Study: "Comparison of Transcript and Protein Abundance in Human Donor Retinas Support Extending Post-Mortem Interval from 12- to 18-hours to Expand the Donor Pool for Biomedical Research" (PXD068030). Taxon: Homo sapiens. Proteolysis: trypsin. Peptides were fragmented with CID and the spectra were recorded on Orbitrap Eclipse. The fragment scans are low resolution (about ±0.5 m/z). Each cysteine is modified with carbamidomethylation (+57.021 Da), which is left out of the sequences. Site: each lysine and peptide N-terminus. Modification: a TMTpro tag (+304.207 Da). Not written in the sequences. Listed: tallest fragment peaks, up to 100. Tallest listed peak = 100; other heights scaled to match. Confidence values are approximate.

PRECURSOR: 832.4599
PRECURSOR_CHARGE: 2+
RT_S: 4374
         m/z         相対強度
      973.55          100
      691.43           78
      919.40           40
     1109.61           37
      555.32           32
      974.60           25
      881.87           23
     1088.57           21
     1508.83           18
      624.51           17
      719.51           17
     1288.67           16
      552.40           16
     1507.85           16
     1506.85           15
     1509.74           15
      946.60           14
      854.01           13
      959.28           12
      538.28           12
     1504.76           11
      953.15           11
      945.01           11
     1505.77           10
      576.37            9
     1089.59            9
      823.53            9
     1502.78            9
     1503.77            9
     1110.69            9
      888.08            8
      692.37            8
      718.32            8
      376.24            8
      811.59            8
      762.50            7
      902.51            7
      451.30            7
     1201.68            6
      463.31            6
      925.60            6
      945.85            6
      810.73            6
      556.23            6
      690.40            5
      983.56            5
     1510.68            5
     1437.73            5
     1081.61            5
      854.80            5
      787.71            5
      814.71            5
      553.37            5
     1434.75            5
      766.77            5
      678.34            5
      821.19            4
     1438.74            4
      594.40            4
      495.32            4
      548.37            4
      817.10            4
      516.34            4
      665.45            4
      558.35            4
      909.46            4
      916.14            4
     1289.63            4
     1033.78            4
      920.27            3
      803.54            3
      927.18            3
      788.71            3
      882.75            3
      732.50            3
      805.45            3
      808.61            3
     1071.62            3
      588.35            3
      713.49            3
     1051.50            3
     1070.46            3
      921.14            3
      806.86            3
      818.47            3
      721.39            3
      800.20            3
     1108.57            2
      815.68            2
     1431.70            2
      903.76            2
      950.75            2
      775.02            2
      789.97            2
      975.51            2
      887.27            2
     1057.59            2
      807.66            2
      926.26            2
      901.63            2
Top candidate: ASLN[+0.9840]AALYPPWR
ID confidence: firm
Mods: deamidation on N4
Theoretical neutral mass: 1662.9054 Da
Precursor mass error: -0.1 ppm
Explained intensity: 49%
Backbone bonds with an ion: 7 of 11
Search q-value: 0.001
Protein's organism: Homo sapiens
Neutral mass: 1662.905 Da
Peak annotations:
376.24,b1
463.31,b2
538.28,y4-NH3
548.37,a3
555.32,y4
556.23,y4 isotope
558.35,b3-H2O
576.37,b3
691.43,b4
692.37,b4 isotope
718.32,y5
762.50,b5
805.45,a6
823.53,parent-H2O++
902.51,y7
946.60,b7
973.55,y8
974.60,y8 isotope
1071.62,y9-NH3
1081.61,a8
1088.57,y9
1089.59,y9 isotope
1109.61,b8
1110.69,b8 isotope
1201.68,y10
1288.67,y11
1289.63,y11 isotope